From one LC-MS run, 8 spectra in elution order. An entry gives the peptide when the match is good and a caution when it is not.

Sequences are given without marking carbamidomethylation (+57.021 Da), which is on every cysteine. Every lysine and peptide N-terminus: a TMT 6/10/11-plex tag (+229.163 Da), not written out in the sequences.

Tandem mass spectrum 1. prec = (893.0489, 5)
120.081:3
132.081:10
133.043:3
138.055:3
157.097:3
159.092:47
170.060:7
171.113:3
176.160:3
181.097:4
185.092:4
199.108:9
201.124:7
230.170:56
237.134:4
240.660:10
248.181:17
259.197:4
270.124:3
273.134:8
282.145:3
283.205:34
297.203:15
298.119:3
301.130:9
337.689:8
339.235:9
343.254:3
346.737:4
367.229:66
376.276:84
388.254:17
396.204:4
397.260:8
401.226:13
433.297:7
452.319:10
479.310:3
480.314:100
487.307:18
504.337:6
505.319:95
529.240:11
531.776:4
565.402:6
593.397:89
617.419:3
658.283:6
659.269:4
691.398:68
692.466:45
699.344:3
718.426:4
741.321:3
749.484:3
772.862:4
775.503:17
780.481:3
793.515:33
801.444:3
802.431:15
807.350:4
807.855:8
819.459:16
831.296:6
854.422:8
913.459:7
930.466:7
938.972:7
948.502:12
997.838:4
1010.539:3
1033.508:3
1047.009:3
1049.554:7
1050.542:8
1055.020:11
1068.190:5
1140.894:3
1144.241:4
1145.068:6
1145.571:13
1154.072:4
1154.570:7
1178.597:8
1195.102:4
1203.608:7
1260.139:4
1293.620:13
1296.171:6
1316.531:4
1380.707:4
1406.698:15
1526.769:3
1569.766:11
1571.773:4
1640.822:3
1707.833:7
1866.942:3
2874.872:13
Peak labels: 376.276 -> y(1) | 505.319 -> y(2) | 691.398 -> y(3) | 819.459 -> y(4) | 948.502 -> y(5) | 1049.554 -> y(6) | 1178.597 -> y(7) | 1293.620 -> y(8) | 1406.698 -> y(9) | 1569.766 -> y(10) | 938.972 -> y(13)(2+) | 367.229 -> b(1) | 480.314 -> b(2) | 240.660 -> b(2)(2+) | 593.397 -> b(3) | 297.203 -> b(3)(2+) | 692.466 -> b(4) | 346.737 -> b(4)(2+) | 793.515 -> b(5) | 397.260 -> b(5)(2+) | 1380.707 -> b(11) | 1866.942 -> b(15) | 1526.769 -> b(26)(2+) | 1640.822 -> b(28)(2+) | 487.307 -> y(2)-18 | 337.689 -> y(3)-17(2+) | 801.444 -> y(4)-18 | 802.431 -> y(4)-17 | 401.226 -> y(4)-18(2+) | 775.503 -> b(5)-18 | 388.254 -> b(5)-18(2+) | 339.235 -> a(1) | 452.319 -> a(2) | 565.402 -> a(3) | 157.097 -> int(PS-28) | 171.113 -> int(IG) | 181.097 -> int(TP-18) | 185.092 -> int(PS) | 199.108 -> int(TP) | 201.124 -> int(VT) | 237.134 -> int(VH) | 273.134 -> int(HY-28) | 301.130 -> int(HY) | 529.240 -> int(HYLD) | 133.043 -> imm C(cam) | 159.092 -> imm W | 230.170 -> intact tag
First choice: HLIVTPSGCGEQNMIGM[+15.9949]TPTVIAVHYLDETEQWEK isolated at M+3
Confidence: 50%
Other possibilities: HLIVTPSGCGEQNM[+15.9949]IGMTPTVIAVHYLDETEQWEK isolated at M+3 (40%); HLIVTPSGCGEQNMIGMTP[+15.9949]TVIAVHYLDETEQWEK isolated at M+3 (5%)
These differ only in where the modification sits.
Protein: Complement C3 (C3, P01024)

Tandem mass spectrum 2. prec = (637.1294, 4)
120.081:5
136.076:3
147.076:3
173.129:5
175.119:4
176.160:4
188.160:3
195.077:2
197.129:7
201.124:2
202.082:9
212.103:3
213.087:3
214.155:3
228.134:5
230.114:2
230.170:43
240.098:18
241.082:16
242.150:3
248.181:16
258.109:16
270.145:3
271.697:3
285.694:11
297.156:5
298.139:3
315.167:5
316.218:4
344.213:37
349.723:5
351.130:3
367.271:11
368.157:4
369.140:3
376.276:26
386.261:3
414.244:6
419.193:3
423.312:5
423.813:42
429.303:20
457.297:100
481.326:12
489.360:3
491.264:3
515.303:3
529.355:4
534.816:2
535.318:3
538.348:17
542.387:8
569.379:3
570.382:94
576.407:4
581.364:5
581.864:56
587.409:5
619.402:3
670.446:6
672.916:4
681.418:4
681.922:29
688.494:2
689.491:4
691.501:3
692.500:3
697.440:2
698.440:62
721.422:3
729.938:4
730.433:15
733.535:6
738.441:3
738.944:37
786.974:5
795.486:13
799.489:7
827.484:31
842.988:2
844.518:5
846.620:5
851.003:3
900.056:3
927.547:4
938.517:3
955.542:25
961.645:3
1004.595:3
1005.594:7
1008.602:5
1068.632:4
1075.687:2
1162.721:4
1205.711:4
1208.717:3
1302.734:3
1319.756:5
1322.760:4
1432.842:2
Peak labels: 376.276 -> y(1) | 733.535 -> y(2) | 367.271 -> y(2)(2+) | 846.620 -> y(3) | 423.813 -> y(3)(2+) | 961.645 -> y(4) | 481.326 -> y(4)(2+) | 1075.687 -> y(5) | 538.348 -> y(5)(2+) | 1162.721 -> y(6) | 581.864 -> y(6)(2+) | 681.922 -> y(8)(2+) | 738.944 -> y(9)(2+) | 795.486 -> y(10)(2+) | 344.213 -> b(1) | 457.297 -> b(2) | 570.382 -> b(3) | 698.440 -> b(4) | 827.484 -> b(5) | 955.542 -> b(6) | 1068.632 -> b(7) | 672.916 -> y(8)-18(2+) | 729.938 -> y(9)-18(2+) | 730.433 -> y(9)-17(2+) | 786.974 -> y(10)-17(2+) | 851.003 -> y(11)-17(2+) | 681.418 -> b(4)-17 | 938.517 -> b(6)-17 | 316.218 -> a(1) | 429.303 -> a(2) | 542.387 -> a(3) | 670.446 -> a(4) | 799.489 -> a(5) | 927.547 -> a(6) | 173.129 -> int(SL-28) | 201.124 -> int(SL) | 202.082 -> int(NS) | 214.155 -> int(LQ-28) | 228.134 -> int(LN) | 230.114 -> int(QE-28) | 240.098 -> int(QE-18) | 242.150 -> int(LQ) | 258.109 -> int(QE) | 297.156 -> int(LNS-18) | 315.167 -> int(LNS) | 230.170 -> intact tag
First choice: NLLQEQLNSLSNDIKK isolated at M+1
Confidence: 99%
Formula: C103[13C]12H197N26[15N]3O34; Protein: WD repeat-containing protein 11 (WDR11, Q9BZH6)

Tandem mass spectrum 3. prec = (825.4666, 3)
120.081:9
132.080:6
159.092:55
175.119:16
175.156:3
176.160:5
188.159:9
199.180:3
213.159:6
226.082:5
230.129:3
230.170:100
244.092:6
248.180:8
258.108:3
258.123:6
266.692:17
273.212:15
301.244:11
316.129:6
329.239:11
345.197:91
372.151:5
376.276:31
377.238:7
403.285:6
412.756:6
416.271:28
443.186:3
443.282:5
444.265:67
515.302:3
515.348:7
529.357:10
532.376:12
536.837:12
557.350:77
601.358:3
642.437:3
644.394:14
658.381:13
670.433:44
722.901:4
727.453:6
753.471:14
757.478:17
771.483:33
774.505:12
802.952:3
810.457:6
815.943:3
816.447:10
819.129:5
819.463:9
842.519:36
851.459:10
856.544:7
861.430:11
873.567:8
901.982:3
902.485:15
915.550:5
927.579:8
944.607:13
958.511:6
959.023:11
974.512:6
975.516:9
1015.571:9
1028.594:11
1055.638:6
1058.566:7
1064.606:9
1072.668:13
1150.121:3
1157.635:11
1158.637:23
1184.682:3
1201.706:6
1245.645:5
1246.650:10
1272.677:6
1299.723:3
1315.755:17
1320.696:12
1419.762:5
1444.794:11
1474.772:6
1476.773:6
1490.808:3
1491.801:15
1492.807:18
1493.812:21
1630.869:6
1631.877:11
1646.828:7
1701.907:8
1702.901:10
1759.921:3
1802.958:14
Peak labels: 376.276 -> y(1) | 532.376 -> y(2) | 266.692 -> y(2)(2+) | 774.505 -> y(4) | 873.567 -> y(5) | 944.607 -> y(6) | 1072.668 -> y(7) | 536.837 -> y(7)(2+) | 1201.706 -> y(8) | 601.358 -> y(8)(2+) | 1315.755 -> y(9) | 658.381 -> y(9)(2+) | 1444.794 -> y(10) | 722.901 -> y(10)(2+) | 1630.869 -> y(11) | 815.943 -> y(11)(2+) | 1701.907 -> y(12) | 851.459 -> y(12)(2+) | 1802.958 -> y(13) | 901.982 -> y(13)(2+) | 1064.606 -> y(16)(2+) | 345.197 -> b(1) | 444.265 -> b(2) | 557.350 -> b(3) | 670.433 -> b(4) | 771.483 -> b(5) | 842.519 -> b(6) | 1028.594 -> b(7) | 1157.635 -> b(8) | 515.348 -> y(2)-17 | 644.394 -> y(3)-17 | 757.478 -> y(4)-17 | 856.544 -> y(5)-17 | 927.579 -> y(6)-17 | 1055.638 -> y(7)-17 | 1184.682 -> y(8)-17 | 753.471 -> b(5)-18 | 416.271 -> a(2) | 529.357 -> a(3) | 642.437 -> a(4) | 819.129 -> precursor-17(3+) | 213.159 -> int(VL) | 226.082 -> int(EN-18) | 230.129 -> int(AW-28) | 244.092 -> int(EN) | 258.108 -> int(EQ) | 258.123 -> int(AW) | 316.129 -> int(WE) | 372.151 -> int(NEQ) | 443.186 -> int(NEQA) | 159.092 -> imm W | 230.170 -> intact tag | 816.447 -> y(11)(2+) 13C | 819.463 -> precursor-17(3+) 13C | 902.485 -> y(13)(2+) 13C | 1158.637 -> b(8) 13C | 1631.877 -> y(11) 13C | 1702.901 -> y(12) 13C
First choice: DVLLTAWENEQAVIERK isolated at M+2
Confidence: 99%
Formula: C105[13C]8H184N26[15N]2O33; Protein: DNA repair protein complementing XP-C cells (XPC, Q01831)

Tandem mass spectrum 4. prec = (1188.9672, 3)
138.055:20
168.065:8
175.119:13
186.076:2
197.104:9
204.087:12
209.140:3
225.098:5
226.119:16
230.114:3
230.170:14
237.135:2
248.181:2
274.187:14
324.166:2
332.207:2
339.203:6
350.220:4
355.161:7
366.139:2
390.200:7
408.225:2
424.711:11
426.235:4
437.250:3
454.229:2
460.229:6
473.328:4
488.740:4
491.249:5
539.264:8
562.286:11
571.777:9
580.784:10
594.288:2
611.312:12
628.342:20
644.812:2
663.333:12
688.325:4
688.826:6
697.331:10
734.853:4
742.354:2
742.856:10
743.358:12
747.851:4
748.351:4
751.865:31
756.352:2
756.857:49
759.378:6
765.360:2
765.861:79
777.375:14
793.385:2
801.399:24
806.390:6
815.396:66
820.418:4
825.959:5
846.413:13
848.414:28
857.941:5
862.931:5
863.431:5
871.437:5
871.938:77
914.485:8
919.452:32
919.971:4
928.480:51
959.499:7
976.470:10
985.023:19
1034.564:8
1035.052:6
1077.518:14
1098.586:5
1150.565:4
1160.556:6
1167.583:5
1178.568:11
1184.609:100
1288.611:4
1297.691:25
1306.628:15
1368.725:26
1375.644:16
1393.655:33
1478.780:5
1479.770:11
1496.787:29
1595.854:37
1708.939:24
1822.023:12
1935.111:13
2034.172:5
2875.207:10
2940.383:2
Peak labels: 175.119 -> y(1) | 274.187 -> y(2) | 628.342 -> y(5) | 759.378 -> y(6) | 846.413 -> y(7) | 959.499 -> y(8) | 1184.609 -> y(10) | 1297.691 -> y(11) | 1368.725 -> y(12) | 1496.787 -> y(13) | 1595.854 -> y(14) | 1708.939 -> y(15) | 1822.023 -> y(16) | 1935.111 -> y(17) | 2034.172 -> y(18) | 390.200 -> b(1) | 491.249 -> b(2) | 562.286 -> b(3) | 663.333 -> b(4) | 777.375 -> b(5) | 848.414 -> b(6) | 919.452 -> b(7) | 976.470 -> b(8) | 1077.518 -> b(9) | 1178.568 -> b(10) | 1306.628 -> b(11) | 1393.655 -> b(12) | 765.861 -> b(13)(2+) | 815.396 -> b(14)(2+) | 871.938 -> b(15)(2+) | 928.480 -> b(16)(2+) | 985.023 -> b(17)(2+) | 1034.564 -> b(18)(2+) | 1098.586 -> b(19)(2+) | 611.312 -> y(5)-17 | 742.354 -> y(6)-17 | 1167.583 -> y(10)-17 | 1478.780 -> y(13)-18 | 1479.770 -> y(13)-17 | 1160.556 -> b(10)-18 | 1288.611 -> b(11)-18 | 1375.644 -> b(12)-18 | 756.857 -> b(13)-18(2+) | 806.390 -> b(14)-18(2+) | 862.931 -> b(15)-18(2+) | 863.431 -> b(15)-17(2+) | 919.971 -> b(16)-17(2+) | 820.418 -> a(6) | 1150.565 -> a(10) | 197.104 -> int(SH-28) | 209.140 -> int(HV-28) | 225.098 -> int(SH) | 226.119 -> int(PQ) | 230.114 -> int(TQ) | 237.135 -> int(HV) | 324.166 -> int(SHV) | 339.203 -> int(LPQ) | 350.220 -> int(HVL) | 355.161 -> int(PQE) | 426.235 -> int(PQIS) | 437.250 -> int(SHVL) | 454.229 -> int(PQEV) | 230.170 -> intact tag | 743.358 -> y(6)-17 13C
First choice: CTATNAAGTTQSHVLLLVQALPQISMPQEVR isolated at M+1
Confidence: 99%
Formula: C150[13C]4H260N43[15N]O48S2; Protein: Basement membrane-specific heparan sulfate proteoglycan core protein (HSPG2, P98160)

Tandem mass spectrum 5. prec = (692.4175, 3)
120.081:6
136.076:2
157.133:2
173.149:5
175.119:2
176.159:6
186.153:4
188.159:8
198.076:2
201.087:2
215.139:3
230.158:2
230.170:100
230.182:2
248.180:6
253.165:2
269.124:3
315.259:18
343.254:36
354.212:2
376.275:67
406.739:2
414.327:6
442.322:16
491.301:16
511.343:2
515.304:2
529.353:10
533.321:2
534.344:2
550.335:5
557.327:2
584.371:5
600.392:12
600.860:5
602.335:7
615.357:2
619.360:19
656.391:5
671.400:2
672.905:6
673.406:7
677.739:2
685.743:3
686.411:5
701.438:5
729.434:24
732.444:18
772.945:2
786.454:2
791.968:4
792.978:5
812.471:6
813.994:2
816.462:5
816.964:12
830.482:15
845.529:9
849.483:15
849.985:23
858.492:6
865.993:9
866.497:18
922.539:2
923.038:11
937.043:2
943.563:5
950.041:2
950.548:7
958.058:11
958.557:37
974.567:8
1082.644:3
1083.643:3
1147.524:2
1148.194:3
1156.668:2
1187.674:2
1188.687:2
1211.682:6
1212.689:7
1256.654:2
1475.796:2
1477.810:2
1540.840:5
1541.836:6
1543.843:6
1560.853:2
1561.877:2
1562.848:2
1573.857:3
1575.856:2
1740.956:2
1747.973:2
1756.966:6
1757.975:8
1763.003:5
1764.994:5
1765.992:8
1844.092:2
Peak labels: 376.275 -> y(1) | 491.301 -> y(2) | 619.360 -> y(3) | 732.444 -> y(4) | 845.529 -> y(5) | 974.567 -> y(6) | 672.905 -> y(9)(2+) | 772.945 -> y(11)(2+) | 816.462 -> y(12)(2+) | 865.993 -> y(13)(2+) | 343.254 -> b(1) | 442.322 -> b(2) | 529.353 -> b(3) | 600.392 -> b(4) | 729.434 -> b(5) | 830.482 -> b(6) | 943.563 -> b(7) | 550.335 -> b(8)(2+) | 671.400 -> b(10)(2+) | 791.968 -> b(12)(2+) | 849.483 -> b(13)(2+) | 602.335 -> y(3)-17 | 557.327 -> y(7)-17(2+) | 511.343 -> b(3)-18 | 812.471 -> b(6)-18 | 1082.644 -> b(8)-17 | 1211.682 -> b(9)-17 | 315.259 -> a(1) | 414.327 -> a(2) | 701.438 -> a(5) | 685.743 -> precursor-18(3+) | 201.087 -> int(AE) | 215.139 -> int(TL) | 230.170 -> intact tag | 673.406 -> y(9)(2+) 13C | 816.964 -> y(12)(2+) 13C | 849.985 -> b(13)(2+) 13C | 866.497 -> y(13)(2+) 13C | 1083.643 -> b(8)-17 13C | 1212.689 -> b(9)-17 13C
First choice: LVSAETLREILQDK isolated at M+2
Confidence: 99%
Formula: C86[13C]8H163N21[15N]2O28; Protein: DNA polymerase subunit gamma-2 (POLG2, Q9UHN1)

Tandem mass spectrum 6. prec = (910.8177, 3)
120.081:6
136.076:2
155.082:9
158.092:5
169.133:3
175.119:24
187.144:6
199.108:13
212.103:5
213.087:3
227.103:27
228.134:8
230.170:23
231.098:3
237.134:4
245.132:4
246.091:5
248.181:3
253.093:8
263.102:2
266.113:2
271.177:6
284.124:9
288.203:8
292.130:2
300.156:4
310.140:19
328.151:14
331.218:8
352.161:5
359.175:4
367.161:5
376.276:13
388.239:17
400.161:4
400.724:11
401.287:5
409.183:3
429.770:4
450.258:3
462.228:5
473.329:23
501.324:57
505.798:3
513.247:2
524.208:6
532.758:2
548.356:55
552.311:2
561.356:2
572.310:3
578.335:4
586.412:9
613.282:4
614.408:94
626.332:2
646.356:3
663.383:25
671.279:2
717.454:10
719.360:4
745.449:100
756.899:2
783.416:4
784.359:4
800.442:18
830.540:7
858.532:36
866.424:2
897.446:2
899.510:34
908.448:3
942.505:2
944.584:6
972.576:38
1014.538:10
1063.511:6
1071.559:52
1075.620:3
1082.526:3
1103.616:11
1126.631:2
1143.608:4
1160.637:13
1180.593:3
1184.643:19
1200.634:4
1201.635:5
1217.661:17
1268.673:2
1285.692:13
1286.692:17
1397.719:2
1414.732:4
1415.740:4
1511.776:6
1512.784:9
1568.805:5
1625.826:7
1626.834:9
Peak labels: 175.119 -> y(1) | 288.203 -> y(2) | 401.287 -> y(3) | 548.356 -> y(4) | 663.383 -> y(5) | 800.442 -> y(6) | 400.724 -> y(6)(2+) | 899.510 -> y(7) | 450.258 -> y(7)(2+) | 1014.538 -> y(8) | 1071.559 -> y(9) | 1184.643 -> y(10) | 1285.692 -> y(11) | 1414.732 -> y(12) | 1511.776 -> y(13) | 1568.805 -> y(14) | 1625.826 -> y(15) | 331.218 -> b(1) | 388.239 -> b(2) | 501.324 -> b(3) | 614.408 -> b(4) | 745.449 -> b(5) | 858.532 -> b(6) | 972.576 -> b(7) | 1103.616 -> b(8) | 1160.637 -> b(9) | 1217.661 -> b(10) | 158.092 -> y(1)-17 | 271.177 -> y(2)-17 | 646.356 -> y(5)-17 | 783.416 -> y(6)-17 | 1268.673 -> y(11)-17 | 1397.719 -> y(12)-17 | 1143.608 -> b(9)-17 | 1200.634 -> b(10)-17 | 1082.526 -> b(19)-17(2+) | 473.329 -> a(3) | 586.412 -> a(4) | 717.454 -> a(5) | 830.540 -> a(6) | 944.584 -> a(7) | 1075.620 -> a(8) | 155.082 -> int(GP) | 199.108 -> int(PE-28) | 212.103 -> int(GGP) | 213.087 -> int(ET-18) | 227.103 -> int(PE) | 228.134 -> int(LN) | 231.098 -> int(ET) | 237.134 -> int(VH) | 245.132 -> int(LM) | 246.091 -> int(NM) | 253.093 -> int(HD) | 263.102 -> int(DF) | 266.113 -> int(GPE-18) | 284.124 -> int(GPE) | 310.140 -> int(PET-18) | 328.151 -> int(PET) | 352.161 -> int(DVH) | 359.175 -> int(MLN) | 400.161 -> int(HDF) | 409.183 -> int(GDVH) | 513.247 -> int(HDFL) | 613.282 -> int(PETLGD) | 120.081 -> imm F | 230.170 -> intact tag | 1201.635 -> b(10)-17 13C | 1286.692 -> y(11) 13C | 1415.740 -> y(12) 13C | 1512.784 -> y(13) 13C | 1626.834 -> y(15) 13C
First choice: TGILMLNMGGPETLGDVHDFLLR isolated at M+2
Confidence: 99%
Formula: C118[13C]4H199N30[15N]O35S2; Protein: Ferrochelatase, mitochondrial (FECH, P22830)

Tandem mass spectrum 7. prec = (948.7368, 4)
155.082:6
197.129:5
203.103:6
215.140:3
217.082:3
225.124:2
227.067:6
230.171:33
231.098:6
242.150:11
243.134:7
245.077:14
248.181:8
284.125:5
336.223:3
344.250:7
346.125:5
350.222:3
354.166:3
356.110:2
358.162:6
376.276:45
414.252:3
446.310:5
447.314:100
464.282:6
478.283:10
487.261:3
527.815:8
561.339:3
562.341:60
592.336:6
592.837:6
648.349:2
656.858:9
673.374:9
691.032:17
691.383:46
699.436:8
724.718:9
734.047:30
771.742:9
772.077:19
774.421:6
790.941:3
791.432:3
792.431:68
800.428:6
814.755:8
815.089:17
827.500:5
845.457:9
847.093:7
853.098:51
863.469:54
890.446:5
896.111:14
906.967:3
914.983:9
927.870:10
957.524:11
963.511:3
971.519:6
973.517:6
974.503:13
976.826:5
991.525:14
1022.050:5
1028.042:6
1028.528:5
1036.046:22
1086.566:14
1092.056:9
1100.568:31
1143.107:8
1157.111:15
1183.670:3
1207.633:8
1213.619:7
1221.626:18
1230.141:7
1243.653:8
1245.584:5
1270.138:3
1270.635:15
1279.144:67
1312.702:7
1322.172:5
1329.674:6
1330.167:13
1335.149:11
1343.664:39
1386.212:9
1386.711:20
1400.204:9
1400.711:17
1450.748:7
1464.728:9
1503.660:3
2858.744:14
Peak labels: 376.276 -> y(1) | 447.314 -> y(2) | 562.341 -> y(3) | 691.383 -> y(4) | 792.431 -> y(5) | 863.469 -> y(6) | 991.525 -> y(7) | 699.436 -> b(4) | 350.222 -> b(4)(2+) | 827.500 -> b(5) | 414.252 -> b(5)(2+) | 478.283 -> b(6)(2+) | 527.815 -> b(7)(2+) | 1183.670 -> b(8) | 592.336 -> b(8)(2+) | 1312.702 -> b(9) | 656.858 -> b(9)(2+) | 800.428 -> b(11)(2+) | 914.983 -> b(13)(2+) | 971.519 -> b(14)(2+) | 1036.046 -> b(15)(2+) | 691.032 -> b(15)(3+) | 1100.568 -> b(16)(2+) | 734.047 -> b(16)(3+) | 1157.111 -> b(17)(2+) | 771.742 -> b(17)(3+) | 1221.626 -> b(18)(2+) | 814.755 -> b(18)(3+) | 1279.144 -> b(19)(2+) | 853.098 -> b(19)(3+) | 1343.664 -> b(20)(2+) | 896.111 -> b(20)(3+) | 1400.204 -> b(21)(2+) | 673.374 -> y(4)-18 | 774.421 -> y(5)-18 | 845.457 -> y(6)-18 | 973.517 -> y(7)-18 | 974.503 -> y(7)-17 | 487.261 -> y(7)-18(2+) | 648.349 -> b(9)-17(2+) | 1092.056 -> b(16)-17(2+) | 1270.138 -> b(19)-18(2+) | 1270.635 -> b(19)-17(2+) | 1335.149 -> b(20)-17(2+) | 203.103 -> int(TE-28) | 215.140 -> int(LE-28) | 217.082 -> int(ED-28) | 225.124 -> int(LE-18) | 227.067 -> int(ED-18) | 231.098 -> int(TE) | 242.150 -> int(QL) | 243.134 -> int(LE) | 245.077 -> int(ED) | 346.125 -> int(TED) | 358.162 -> int(VEE) | 230.171 -> intact tag | 592.837 -> b(8)(2+) 13C | 772.077 -> b(17)(3+) 13C | 815.089 -> b(18)(3+) 13C | 1400.711 -> b(21)(2+) 13C
First choice: RALEQQVEEMRTQLEELEDELQATEDAK isolated at M+2
Confidence: 99%
Formula: C153[13C]8H267N41[15N]2O59S; Protein: Myosin-10 (MYH10, P35580)

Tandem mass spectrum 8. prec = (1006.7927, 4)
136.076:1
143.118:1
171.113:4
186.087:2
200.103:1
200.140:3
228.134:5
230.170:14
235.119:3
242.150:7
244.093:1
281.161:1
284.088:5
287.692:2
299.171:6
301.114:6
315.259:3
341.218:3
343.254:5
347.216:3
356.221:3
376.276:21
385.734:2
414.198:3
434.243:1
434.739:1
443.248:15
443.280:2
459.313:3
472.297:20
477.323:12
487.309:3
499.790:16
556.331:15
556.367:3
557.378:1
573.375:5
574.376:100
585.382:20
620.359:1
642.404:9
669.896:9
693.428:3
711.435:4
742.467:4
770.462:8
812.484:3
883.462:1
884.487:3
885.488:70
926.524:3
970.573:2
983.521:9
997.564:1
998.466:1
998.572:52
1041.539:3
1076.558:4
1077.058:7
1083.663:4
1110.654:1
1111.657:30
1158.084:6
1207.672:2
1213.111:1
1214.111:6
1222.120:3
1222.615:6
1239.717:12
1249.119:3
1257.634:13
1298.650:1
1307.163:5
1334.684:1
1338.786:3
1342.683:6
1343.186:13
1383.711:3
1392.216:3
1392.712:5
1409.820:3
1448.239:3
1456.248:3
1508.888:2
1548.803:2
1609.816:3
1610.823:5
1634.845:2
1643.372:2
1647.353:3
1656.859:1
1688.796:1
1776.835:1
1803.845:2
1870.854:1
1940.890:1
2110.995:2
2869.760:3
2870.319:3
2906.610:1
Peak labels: 376.276 -> y(1) | 477.323 -> y(2) | 574.376 -> y(3) | 287.692 -> y(3)(2+) | 711.435 -> y(4) | 356.221 -> y(4)(2+) | 812.484 -> y(5) | 926.524 -> y(6) | 1609.816 -> y(11) | 883.462 -> y(12)(2+) | 983.521 -> y(14)(2+) | 1076.558 -> y(16)(2+) | 1158.084 -> y(17)(2+) | 1222.120 -> y(18)(2+) | 1257.634 -> y(19)(2+) | 1307.163 -> y(20)(2+) | 1342.683 -> y(21)(2+) | 1392.216 -> y(22)(2+) | 1456.248 -> y(23)(2+) | 343.254 -> b(1) | 472.297 -> b(2) | 585.382 -> b(3) | 642.404 -> b(4) | 770.462 -> b(5) | 885.488 -> b(6) | 998.572 -> b(7) | 1111.657 -> b(8) | 1239.717 -> b(9) | 1338.786 -> b(10) | 1409.820 -> b(11) | 1508.888 -> b(12) | 1548.803 -> b(25)(2+) | 459.313 -> y(2)-18 | 556.367 -> y(3)-18 | 693.428 -> y(4)-18 | 347.216 -> y(4)-18(2+) | 1213.111 -> y(18)-18(2+) | 1249.119 -> y(19)-17(2+) | 1298.650 -> y(20)-17(2+) | 1647.353 -> b(27)-18(2+) | 315.259 -> a(1) | 742.467 -> a(5) | 970.573 -> a(7) | 1083.663 -> a(8) | 143.118 -> int(IG-28) | 171.113 -> int(IG) | 186.087 -> int(GQ) | 200.103 -> int(AQ) | 200.140 -> int(QV-28) | 228.134 -> int(QV) | 235.119 -> int(HP) | 242.150 -> int(IQ) | 244.093 -> int(QD) | 299.171 -> int(IGQ) | 301.114 -> int(GQD) | 341.218 -> int(IQV) | 414.198 -> int(IGQD) | 136.076 -> imm Y | 230.170 -> intact tag | 1077.058 -> y(16)(2+) 13C | 1222.615 -> y(18)(2+) 13C | 1343.186 -> y(21)(2+) 13C | 1392.712 -> y(22)(2+) 13C | 1610.823 -> y(11) 13C
First choice: LEIGQDLIQVAVAQYADTVRPEFYFNTHPTK isolated at M+2
Confidence: 99%
Formula: C179[13C]8H287N43[15N]2O53; Protein: Collagen alpha-3(VI) chain (COL6A3, P12111)

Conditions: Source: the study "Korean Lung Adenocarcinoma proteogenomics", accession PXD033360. The material is from Homo sapiens. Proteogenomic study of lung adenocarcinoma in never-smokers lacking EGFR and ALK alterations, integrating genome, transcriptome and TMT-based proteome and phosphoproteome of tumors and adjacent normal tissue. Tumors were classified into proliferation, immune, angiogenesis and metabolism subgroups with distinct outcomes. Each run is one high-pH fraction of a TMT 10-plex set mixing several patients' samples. The sample: material: lung tissue; clinical group: never-smoker lung adenocarcinoma without EGFR or ALK alteration; extract: tryptic peptides, high-pH reversed-phase fraction, global proteome; fraction: 17. Protein cleavage by trypsin. Instrument: Q Exactive, HCD.